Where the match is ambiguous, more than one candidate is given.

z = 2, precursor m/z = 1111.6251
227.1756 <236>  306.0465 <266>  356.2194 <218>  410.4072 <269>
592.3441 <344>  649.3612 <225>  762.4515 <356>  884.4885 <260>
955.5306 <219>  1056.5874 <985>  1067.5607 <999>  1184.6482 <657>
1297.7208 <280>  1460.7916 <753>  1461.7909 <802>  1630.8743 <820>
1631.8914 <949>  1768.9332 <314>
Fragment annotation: y9 1056.5874, y10 +Q 1184.6482, y11 +I 1297.7208, y12 +Y 1460.7916, y14 +GI 1630.8743, y15 2+ +H 884.4885, b2 +LL 227.1756, b3 +E 356.2194, b5 +VH 592.3441, b6 +G 649.3612, b7 +I 762.4515, y12 iso1 1461.7909, y14 iso1 1631.8914
First choice: LLEVHGIYIQPINYPTVPR - almost certain, 99%
Chemical formula: C105H164N26O27; Monoisotopic mass: 2221.2259 Da; Matched intensity: 77%; Backbone bonds with an ion: 9 of 18; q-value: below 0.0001; Species: Brucella abortus; Residues the ladder does not order: P11-R19

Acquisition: The sample analysed here came from Brucella abortus. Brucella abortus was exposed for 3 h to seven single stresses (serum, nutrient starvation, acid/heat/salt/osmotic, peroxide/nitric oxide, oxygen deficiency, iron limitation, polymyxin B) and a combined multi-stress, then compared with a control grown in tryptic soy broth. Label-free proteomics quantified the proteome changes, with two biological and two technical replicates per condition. Sample conditions: strain: 104-M; material: cells. Proteins were subjected to digestion with trypsin. Spectra from Q Exactive.